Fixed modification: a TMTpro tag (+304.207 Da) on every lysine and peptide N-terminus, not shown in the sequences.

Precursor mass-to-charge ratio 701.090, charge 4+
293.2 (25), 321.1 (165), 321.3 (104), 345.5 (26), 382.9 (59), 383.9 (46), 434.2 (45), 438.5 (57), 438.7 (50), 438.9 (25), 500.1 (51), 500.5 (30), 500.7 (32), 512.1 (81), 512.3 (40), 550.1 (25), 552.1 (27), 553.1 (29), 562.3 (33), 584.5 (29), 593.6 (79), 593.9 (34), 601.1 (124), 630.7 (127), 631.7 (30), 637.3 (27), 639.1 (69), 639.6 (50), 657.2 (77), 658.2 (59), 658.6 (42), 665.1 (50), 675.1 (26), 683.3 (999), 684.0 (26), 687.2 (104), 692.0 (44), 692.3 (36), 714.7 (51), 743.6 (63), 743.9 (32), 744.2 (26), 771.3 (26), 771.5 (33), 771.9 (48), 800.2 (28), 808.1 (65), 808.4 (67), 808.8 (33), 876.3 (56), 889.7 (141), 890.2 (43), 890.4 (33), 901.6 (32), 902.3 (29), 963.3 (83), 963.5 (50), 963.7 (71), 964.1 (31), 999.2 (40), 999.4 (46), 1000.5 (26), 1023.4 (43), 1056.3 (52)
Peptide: EQQN(+0.98)AFYEILNM(+15.99)PNLNEEQR
Posterior probability: 0.30
Could also be: EQQ(+0.98)NAFYEILNM(+15.99)PNLNEEQR, 0.10
The site of the modification is ambiguous.
Precursor neutral mass: 2800.331 Da
Fragment assignments for the first candidate: 434.2 b1, 512.1 b6++, 562.3 b2, 630.7 y10++, 687.2 y11++, 743.9 y12++, 808.4 y13++, 876.3 b5, 889.7 y14++, 963.3 y15++, 1023.4 b6

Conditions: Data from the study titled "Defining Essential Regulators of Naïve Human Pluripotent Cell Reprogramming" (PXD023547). The material is from Homo sapiens. Sample conditions: material: pluripotent stem cell chromatin; extract: anti-PCGF3+5 chromatin immunoprecipitation (RIME). The peptides result from digestion with trypsin. Instrument: Orbitrap Fusion Lumos, CID. Expect fragment mass errors of up to 0.5 m/z.